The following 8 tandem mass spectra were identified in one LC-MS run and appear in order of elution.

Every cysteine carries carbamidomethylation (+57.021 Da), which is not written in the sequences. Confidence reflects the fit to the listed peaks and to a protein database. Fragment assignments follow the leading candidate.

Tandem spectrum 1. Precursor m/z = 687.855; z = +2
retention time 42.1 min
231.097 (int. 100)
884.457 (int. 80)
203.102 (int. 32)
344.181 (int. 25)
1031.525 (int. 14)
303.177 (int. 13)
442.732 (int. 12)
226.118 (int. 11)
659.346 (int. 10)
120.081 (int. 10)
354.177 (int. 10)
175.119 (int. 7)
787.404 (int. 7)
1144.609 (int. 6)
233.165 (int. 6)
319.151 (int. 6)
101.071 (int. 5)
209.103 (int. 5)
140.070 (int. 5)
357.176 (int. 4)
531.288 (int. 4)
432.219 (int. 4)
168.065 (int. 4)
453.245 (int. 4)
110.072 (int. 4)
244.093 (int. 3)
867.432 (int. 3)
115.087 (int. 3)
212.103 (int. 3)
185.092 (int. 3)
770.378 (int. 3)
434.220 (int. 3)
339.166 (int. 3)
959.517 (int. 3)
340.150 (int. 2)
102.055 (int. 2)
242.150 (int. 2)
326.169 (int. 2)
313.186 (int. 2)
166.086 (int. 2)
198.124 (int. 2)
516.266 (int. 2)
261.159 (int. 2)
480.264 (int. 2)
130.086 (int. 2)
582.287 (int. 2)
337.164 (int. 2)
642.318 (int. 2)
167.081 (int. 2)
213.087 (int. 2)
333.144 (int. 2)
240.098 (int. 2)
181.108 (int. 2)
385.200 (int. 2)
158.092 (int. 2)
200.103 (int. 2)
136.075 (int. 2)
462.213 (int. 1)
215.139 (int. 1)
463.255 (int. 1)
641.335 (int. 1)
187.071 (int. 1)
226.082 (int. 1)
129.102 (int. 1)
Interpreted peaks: 175.119 -> y1 +R, 303.177 -> y2 +Q, 432.219 -> y3 +E, 531.288 -> y4 +V, 659.346 -> y5 +Q, 787.404 -> y6 +Q, 884.457 -> y7 +P, 442.732 -> y7++, 1031.525 -> y8 +F, 516.266 -> y8++, 1144.609 -> y9 +L, 231.097 -> b2 +TE, 344.181 -> b3 +L, 158.092 -> y1-NH3, 641.335 -> y5-H2O, 642.318 -> y5-NH3, 770.378 -> y6-NH3, 385.200 -> y6-H2O++, 867.432 -> y7-NH3, 434.220 -> y7-NH3++, 213.087 -> b2-H2O, 326.169 -> b3-H2O, 203.102 -> a2, 198.124 -> int(PQ-CO), 226.118 -> int(PQ), 233.165 -> int(LF-CO), 261.159 -> int(LF), 339.166 -> int(QVE-H2O), 354.177 -> int(PQQ), 357.176 -> int(QVE), 453.245 -> int(PQQV), 582.287 -> int(PQQVE), 101.071 -> immonium Q, 102.055 -> immonium E, 120.081 -> immonium F
Possible identities:
* TELFPQQVEQR 99%
Intensity explained: 85% | Backbone bonds with an ion: 9 of 10 | Order not fixed by the main ion series: T1-E2

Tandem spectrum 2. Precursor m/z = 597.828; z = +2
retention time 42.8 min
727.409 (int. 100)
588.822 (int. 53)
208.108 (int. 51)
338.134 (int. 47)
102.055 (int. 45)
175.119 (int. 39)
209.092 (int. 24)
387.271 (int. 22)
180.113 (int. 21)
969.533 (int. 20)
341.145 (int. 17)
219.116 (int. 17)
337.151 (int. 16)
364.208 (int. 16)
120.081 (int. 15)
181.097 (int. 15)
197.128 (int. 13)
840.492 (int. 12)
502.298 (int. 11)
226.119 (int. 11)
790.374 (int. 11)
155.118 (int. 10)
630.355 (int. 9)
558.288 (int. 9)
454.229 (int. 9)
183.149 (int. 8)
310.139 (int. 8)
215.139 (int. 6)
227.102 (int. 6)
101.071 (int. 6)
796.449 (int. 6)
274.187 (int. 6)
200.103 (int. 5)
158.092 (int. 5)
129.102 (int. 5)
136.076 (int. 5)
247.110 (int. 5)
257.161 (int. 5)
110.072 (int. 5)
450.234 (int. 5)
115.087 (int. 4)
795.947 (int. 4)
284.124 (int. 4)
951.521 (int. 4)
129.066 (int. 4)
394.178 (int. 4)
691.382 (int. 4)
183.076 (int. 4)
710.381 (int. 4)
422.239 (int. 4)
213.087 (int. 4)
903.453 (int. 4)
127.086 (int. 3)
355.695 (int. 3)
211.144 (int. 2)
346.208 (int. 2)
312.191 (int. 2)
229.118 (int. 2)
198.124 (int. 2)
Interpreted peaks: 175.119 -> y1 +R, 274.187 -> y2 +V, 387.271 -> y3 +I, 502.298 -> y4 +D, 630.355 -> y5 +Q, 727.409 -> y6 +P, 364.208 -> y6++, 840.492 -> y7 +L, 969.533 -> y8 +E, 226.119 -> b2 +QP, 158.092 -> y1-NH3, 257.161 -> y2-NH3, 710.381 -> y6-NH3, 355.695 -> y6-NH3++, 951.521 -> y8-H2O, 208.108 -> b2-H2O, 209.092 -> b2-NH3, 337.151 -> b3-H2O, 338.134 -> b3-NH3, 450.234 -> b4-H2O, 790.374 -> b7-H2O, 903.453 -> b8-H2O, 101.071 -> a1, 198.124 -> a2, 588.822 -> parent-H2O++, 183.149 -> int(LP-CO), 211.144 -> int(LP), 227.102 -> int(PE), 229.118 -> int(DI), 341.145 -> int(PQD), 454.229 -> int(LPQD), 102.055 -> immonium E
Possible identities:
* QPELPQDIVR 99%
Intensity explained: 75% | Backbone bonds with an ion: 8 of 9 | Order not fixed by the main ion series: Q1-P2

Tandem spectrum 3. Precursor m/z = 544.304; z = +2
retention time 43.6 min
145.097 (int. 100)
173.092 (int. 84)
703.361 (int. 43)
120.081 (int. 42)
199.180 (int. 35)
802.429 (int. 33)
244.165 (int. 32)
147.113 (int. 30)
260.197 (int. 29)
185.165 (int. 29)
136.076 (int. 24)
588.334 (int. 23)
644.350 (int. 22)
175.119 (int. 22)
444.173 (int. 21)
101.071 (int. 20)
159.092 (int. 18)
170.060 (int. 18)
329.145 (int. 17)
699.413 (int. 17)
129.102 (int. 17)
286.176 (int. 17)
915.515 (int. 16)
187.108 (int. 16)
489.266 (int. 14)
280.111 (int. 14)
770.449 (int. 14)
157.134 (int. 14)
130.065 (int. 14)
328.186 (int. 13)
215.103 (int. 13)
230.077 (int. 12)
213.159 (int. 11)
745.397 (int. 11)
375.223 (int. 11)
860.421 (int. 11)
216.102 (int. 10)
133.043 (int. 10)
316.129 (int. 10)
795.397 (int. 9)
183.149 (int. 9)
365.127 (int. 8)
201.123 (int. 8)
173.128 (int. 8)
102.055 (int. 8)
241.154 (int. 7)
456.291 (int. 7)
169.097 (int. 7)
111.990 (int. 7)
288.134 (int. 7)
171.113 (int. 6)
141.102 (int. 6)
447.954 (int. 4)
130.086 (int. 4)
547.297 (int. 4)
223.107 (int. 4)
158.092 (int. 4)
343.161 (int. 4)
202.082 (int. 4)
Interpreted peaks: 147.113 -> y1 +K, 260.197 -> y2 +L, 375.223 -> y3 +D, 489.266 -> y4 +N, 588.334 -> y5 +V, 703.361 -> y6 +D, 802.429 -> y7 +V, 915.515 -> y8 +I, 173.092 -> b2 +TA, 286.176 -> b3 +I, 129.102 -> y1-H2O, 130.086 -> y1-NH3, 145.097 -> a2, 328.186 -> int(IVD), 329.145 -> int(DVN), 343.161 -> int(NDL), 444.173 -> int(DVND)
Possible identities:
* TAIVDVNDLK 99%
Intensity explained: 46% | Backbone bonds with an ion: 8 of 9 | Order not fixed by the main ion series: T1-A2

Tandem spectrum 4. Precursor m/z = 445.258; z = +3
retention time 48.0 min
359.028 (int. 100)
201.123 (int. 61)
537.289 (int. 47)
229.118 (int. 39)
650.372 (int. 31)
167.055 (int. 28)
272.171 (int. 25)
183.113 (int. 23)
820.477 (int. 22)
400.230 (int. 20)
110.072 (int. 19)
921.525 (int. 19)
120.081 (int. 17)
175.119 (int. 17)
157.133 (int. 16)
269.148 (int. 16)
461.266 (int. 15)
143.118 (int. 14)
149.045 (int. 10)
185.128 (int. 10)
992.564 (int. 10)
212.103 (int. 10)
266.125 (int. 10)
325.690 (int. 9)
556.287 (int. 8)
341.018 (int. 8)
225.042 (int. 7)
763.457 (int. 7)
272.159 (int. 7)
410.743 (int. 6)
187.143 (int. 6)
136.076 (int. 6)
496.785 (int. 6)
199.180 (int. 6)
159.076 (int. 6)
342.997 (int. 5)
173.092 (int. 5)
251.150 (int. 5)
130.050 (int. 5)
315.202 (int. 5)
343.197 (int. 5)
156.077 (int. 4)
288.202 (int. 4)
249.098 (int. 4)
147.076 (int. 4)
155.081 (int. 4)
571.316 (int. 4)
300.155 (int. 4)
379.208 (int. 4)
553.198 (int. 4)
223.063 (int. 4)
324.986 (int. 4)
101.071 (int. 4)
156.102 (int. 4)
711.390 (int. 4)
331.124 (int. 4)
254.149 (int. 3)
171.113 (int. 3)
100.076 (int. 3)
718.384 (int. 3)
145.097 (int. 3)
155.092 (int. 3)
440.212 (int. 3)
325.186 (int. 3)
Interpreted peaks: 175.119 -> y1 +R, 272.171 -> y2 +P, 400.230 -> y3 +Q, 537.289 -> y4 +H, 269.148 -> y4++, 650.372 -> y5 +L, 325.690 -> y5++, 763.457 -> y6 +L, 820.477 -> y7 +G, 410.743 -> y7++, 921.525 -> y8 +T, 461.266 -> y8++, 992.564 -> y9 +A, 496.785 -> y9++, 229.118 -> b2 +LD, 201.123 -> a2, 143.118 -> int(GL-CO), 145.097 -> int(AT-CO), 155.081 -> int(AT-H2O), 157.133 -> int(LA-CO), 159.076 -> int(TG), 171.113 -> int(GL), 173.092 -> int(AT), 185.128 -> int(LA), 251.150 -> int(LH), 254.149 -> int(TGL-H2O), 266.125 -> int(HQ), 272.159 -> int(TGL), 300.155 -> int(DLA), 343.197 -> int(LATG), 379.208 -> int(LHQ), 101.071 -> immonium Q, 110.072 -> immonium H
Possible identities:
* LDLATGLLHQPR 99%
Intensity explained: 61% | Backbone bonds with an ion: 10 of 11 | Order not fixed by the main ion series: L1-D2

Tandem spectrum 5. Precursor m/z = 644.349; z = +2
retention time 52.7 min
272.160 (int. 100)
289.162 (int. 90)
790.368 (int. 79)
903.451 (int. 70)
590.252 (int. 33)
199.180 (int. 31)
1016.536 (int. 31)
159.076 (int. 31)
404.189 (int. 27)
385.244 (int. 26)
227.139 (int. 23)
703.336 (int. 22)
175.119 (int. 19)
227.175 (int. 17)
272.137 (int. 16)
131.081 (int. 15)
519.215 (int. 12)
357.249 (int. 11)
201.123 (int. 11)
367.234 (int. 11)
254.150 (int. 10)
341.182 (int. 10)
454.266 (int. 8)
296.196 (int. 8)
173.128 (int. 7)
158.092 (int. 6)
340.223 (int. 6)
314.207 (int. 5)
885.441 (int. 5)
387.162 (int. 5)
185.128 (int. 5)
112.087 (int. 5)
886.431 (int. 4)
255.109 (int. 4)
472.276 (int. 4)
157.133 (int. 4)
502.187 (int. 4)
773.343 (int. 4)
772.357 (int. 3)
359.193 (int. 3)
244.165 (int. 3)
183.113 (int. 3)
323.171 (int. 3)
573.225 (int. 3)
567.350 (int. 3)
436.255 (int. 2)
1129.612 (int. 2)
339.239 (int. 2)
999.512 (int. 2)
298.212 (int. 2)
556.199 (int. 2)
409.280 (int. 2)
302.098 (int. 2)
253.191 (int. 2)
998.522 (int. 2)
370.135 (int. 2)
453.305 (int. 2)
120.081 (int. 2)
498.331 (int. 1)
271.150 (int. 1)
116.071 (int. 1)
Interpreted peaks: 175.119 -> y1 +R, 289.162 -> y2 +N, 404.189 -> y3 +D, 519.215 -> y4 +D, 590.252 -> y5 +A, 703.336 -> y6 +L, 790.368 -> y7 +S, 903.451 -> y8 +L, 1016.536 -> y9 +I, 1129.612 -> y10 +I, 159.076 -> b2 +SA, 272.160 -> b3 +I, 385.244 -> b4 +I, 498.331 -> b5 +L, 158.092 -> y1-NH3, 271.150 -> y2-H2O, 272.137 -> y2-NH3, 387.162 -> y3-NH3, 502.187 -> y4-NH3, 573.225 -> y5-NH3, 772.357 -> y7-H2O, 773.343 -> y7-NH3, 885.441 -> y8-H2O, 886.431 -> y8-NH3, 998.522 -> y9-H2O, 999.512 -> y9-NH3, 254.150 -> b3-H2O, 367.234 -> b4-H2O, 567.350 -> b6-H2O, 131.081 -> a2, 244.165 -> a3, 357.249 -> a4, 157.133 -> int(AI-CO), 173.128 -> int(LS-CO), 183.113 -> int(LS-H2O), 185.128 -> int(AI), 199.180 -> int(II-CO), 201.123 -> int(LS), 227.175 -> int(II), 296.196 -> int(ILS-H2O), 298.212 -> int(AII), 302.098 -> int(ADD), 314.207 -> int(ILS), 112.087 -> immonium R-NH3
Possible identities:
* SAIILSLADDNR 99%
Intensity explained: 91% | Backbone bonds with an ion: 10 of 11 | Order not fixed by the main ion series: S1-A2

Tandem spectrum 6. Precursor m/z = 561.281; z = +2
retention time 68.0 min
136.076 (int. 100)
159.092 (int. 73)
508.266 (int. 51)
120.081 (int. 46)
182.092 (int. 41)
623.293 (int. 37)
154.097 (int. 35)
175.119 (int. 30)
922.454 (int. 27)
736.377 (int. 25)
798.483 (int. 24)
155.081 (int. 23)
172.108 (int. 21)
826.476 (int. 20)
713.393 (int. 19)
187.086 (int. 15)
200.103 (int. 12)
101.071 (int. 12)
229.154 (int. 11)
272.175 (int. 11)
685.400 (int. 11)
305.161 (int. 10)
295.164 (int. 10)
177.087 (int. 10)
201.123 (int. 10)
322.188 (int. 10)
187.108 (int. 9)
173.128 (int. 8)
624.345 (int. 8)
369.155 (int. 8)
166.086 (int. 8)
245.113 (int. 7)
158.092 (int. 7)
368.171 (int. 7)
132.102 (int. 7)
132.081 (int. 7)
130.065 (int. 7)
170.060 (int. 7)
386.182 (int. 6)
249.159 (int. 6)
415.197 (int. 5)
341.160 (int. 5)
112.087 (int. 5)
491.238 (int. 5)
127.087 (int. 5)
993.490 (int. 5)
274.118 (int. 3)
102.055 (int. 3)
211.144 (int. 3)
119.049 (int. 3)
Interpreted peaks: 175.119 -> y1 +R, 322.188 -> y2 +F, 508.266 -> y3 +W, 623.293 -> y4 +D, 736.377 -> y5 +I, 922.454 -> y6 +W, 993.490 -> y7 +A, 200.103 -> b2 +QA, 386.182 -> b3 +W, 158.092 -> y1-NH3, 305.161 -> y2-NH3, 491.238 -> y3-NH3, 182.092 -> b2-H2O, 368.171 -> b3-H2O, 369.155 -> b3-NH3, 101.071 -> a1, 172.108 -> a2, 415.197 -> int(WID), 112.087 -> immonium R-NH3, 120.081 -> immonium F, 159.092 -> immonium W
Possible identities:
* QAWIDWFR 99%
Intensity explained: 53% | Backbone bonds with an ion: 7 of 7 | Order not fixed by the main ion series: none

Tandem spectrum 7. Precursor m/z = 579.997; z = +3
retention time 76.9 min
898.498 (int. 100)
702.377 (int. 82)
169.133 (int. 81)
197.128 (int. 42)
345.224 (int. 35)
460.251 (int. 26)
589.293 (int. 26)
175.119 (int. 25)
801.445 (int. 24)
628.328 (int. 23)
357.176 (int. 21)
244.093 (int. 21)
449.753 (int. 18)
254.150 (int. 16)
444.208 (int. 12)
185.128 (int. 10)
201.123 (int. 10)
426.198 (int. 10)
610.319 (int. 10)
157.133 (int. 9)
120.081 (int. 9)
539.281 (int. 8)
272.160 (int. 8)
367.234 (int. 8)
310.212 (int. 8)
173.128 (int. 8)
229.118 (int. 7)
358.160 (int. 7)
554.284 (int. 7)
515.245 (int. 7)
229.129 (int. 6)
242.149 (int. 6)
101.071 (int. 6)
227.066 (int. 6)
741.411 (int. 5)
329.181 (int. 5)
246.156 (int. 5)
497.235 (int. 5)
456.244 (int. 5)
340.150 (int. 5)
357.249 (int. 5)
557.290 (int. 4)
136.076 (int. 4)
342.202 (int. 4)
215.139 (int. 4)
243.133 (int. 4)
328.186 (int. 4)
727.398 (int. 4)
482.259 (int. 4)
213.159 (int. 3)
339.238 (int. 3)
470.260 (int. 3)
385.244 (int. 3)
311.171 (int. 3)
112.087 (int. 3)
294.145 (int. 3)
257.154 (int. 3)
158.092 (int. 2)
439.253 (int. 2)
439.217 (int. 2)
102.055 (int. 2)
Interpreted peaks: 175.119 -> y1 +R, 246.156 -> y2 +A, 345.224 -> y3 +V, 460.251 -> y4 +D, 589.293 -> y5 +E, 702.377 -> y6 +L, 801.445 -> y7 +V, 898.498 -> y8 +P, 449.753 -> y8++, 185.128 -> b2 +IA, 272.160 -> b3 +S, 385.244 -> b4 +I, 628.328 -> b6 +QD, 741.411 -> b7 +L, 158.092 -> y1-NH3, 229.129 -> y2-NH3, 254.150 -> b3-H2O, 367.234 -> b4-H2O, 610.319 -> b6-H2O, 157.133 -> a2, 357.249 -> a4, 169.133 -> int(VP-CO), 173.128 -> int(SI-CO), 197.128 -> int(VP), 201.123 -> int(SI), 213.159 -> int(LV), 215.139 -> int(LE-CO), 229.118 -> int(DL), 242.149 -> int(IQ), 243.133 -> int(LE), 244.093 -> int(QD), 310.212 -> int(LVP), 311.171 -> int(SIQ-H2O), 328.186 -> int(DLV), 329.181 -> int(SIQ), 340.150 -> int(LED-H2O), 342.202 -> int(VLE), 357.176 -> int(IQD), 358.160 -> int(LED), 439.253 -> int(PVLE), 444.208 -> int(SIQD), 456.244 -> int(QDLV), 470.260 -> int(IQDL), 554.284 -> int(PVLED), 101.071 -> immonium Q, 102.055 -> immonium E, 112.087 -> immonium R-NH3
Possible identities:
* IASIQDLVPVLEDVAR 99%
Intensity explained: 91% | Backbone bonds with an ion: 13 of 15 | Order not fixed by the main ion series: I1-A2, Q5-D6

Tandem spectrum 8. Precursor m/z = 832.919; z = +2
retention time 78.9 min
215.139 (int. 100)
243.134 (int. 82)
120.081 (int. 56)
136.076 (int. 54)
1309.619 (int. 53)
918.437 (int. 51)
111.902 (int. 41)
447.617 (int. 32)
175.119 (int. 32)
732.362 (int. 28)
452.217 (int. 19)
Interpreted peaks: 175.119 -> y1 +R, 732.362 -> y7, 918.437 -> y8 +W, 1309.619 -> y11 +YDL, 243.134 -> b2 +EL, 215.139 -> a2, 136.076 -> immonium Y
Possible identities:
* ELIYDLWEAATGQR 90%
Intensity explained: 73% | Backbone bonds with an ion: 5 of 13 | Order not fixed by the main ion series: E1-L2, Y4-L6, E8-Q13

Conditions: The analysed material came from Synechococcus elongatus PCC 7942 = FACHB-805. Sample details: strain: PCC 7942; material: isolated thylakoid membranes; genotype: wild type; medium: BG11; treatment: growth light (40 µmol photons m-2 s-1); time: 14 days. Proteins were subjected to digestion with trypsin. MS used: Q Exactive.